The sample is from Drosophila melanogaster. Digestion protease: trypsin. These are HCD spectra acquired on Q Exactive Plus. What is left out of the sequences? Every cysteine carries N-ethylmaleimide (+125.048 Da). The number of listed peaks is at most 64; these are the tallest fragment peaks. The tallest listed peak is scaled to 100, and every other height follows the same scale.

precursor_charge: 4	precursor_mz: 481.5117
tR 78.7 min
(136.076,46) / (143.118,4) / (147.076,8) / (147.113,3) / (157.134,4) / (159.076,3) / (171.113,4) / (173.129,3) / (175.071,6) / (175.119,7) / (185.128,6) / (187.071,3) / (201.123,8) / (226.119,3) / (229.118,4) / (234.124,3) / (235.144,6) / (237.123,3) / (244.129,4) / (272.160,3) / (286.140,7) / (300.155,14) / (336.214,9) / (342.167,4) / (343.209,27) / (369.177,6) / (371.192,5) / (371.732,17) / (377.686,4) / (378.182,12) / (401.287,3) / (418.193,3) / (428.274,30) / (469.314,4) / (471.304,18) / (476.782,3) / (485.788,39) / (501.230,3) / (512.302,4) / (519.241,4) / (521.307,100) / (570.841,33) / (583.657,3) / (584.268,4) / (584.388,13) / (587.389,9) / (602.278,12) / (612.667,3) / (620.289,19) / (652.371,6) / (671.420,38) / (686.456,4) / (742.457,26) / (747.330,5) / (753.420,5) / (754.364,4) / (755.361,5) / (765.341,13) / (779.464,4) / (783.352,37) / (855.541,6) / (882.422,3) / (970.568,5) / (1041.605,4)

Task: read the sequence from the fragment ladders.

Given a precursor m/z of 481.5117 and a charge of 4+, the neutral mass equals 1922.018 Da.

Reading from the C-terminal end, the y series starts at water plus a proton (19.018):
y1 175.119: +156.101 = R
y3 343.209: +168.090 = a mass that would fit A + P
y4 471.304: +128.095 = K
y5 584.388: +113.084 = L/I
y6 671.420: +87.032 = S
y7 742.457: +71.037 = A
y8 855.541: +113.084 = L/I
y9 970.568: +115.027 = D
y10 1041.605: +71.037 = A
Delta (MH+ - last y): 881.42 = an unread stretch

Take a proton (1.007) as the start and read the b series from the N-terminus:
b2 175.071: +174.064 = a mass that would fit S + S
b4 418.193: +243.122 = a mass that would fit D + K, or R + S
b5 519.241: +101.048 = T
b6 620.289: +101.048 = T
b7 783.352: +163.063 = Y
b8 882.422: +99.070 = V

From these steps alone: <174.064><243.122>TTYVADLASLK<168.090>R. Leu and Ile weigh the same, so both are written L.

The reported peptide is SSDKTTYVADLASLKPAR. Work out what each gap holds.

- SS: calculated 174.064, observed 174.064
- DK: calculated 243.122, observed 243.122
- PA: calculated 168.090, observed 168.090
Total: 1922.011 Da calculated, 1922.018 Da from the precursor.

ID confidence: secure
Annotated peaks: {"521.31": "y(10)++", "136.08": "Y immonium", "485.79": "y(9)++", "671.42": "y(6)+", "783.35": "b(7)+", "570.84": "y(11)++", "428.27": "y(8)++", "343.21": "y(3)+", "742.46": "y(7)+", "620.29": "b(6)+", "471.30": "y(4)+", "371.73": "y(7)++", "300.16": "ADL internal", "765.34": "b(7)-H2O+", "584.39": "y(5)+", "602.28": "b(6)-H2O+", "336.21": "y(6)++", "201.12": "SL internal", "147.08": "a(2)+", "175.12": "y(1)+", "286.14": "VAD internal", "652.37": "y(12)++", "185.13": "LA internal", "175.07": "b(2)+", "855.54": "y(8)+", "755.36": "a(7)+", "970.57": "y(9)+", "371.19": "ADLA internal", "753.42": "y(14)++", "229.12": "DL internal", "512.30": "y(10)-H2O++", "143.12": "VA-CO internal", "157.13": "LA-CO internal", "244.13": "DK internal", "1041.61": "y(10)+", "171.11": "VA internal", "519.24": "b(5)+", "187.07": "AD internal", "882.42": "b(8)+", "418.19": "b(4)+", "272.16": "LAS internal", "501.23": "b(5)-H2O+", "612.67": "y(17)+++", "173.13": "SL-CO internal", "583.66": "y(16)+++", "159.08": "AS internal", "476.78": "y(9)-H2O++"}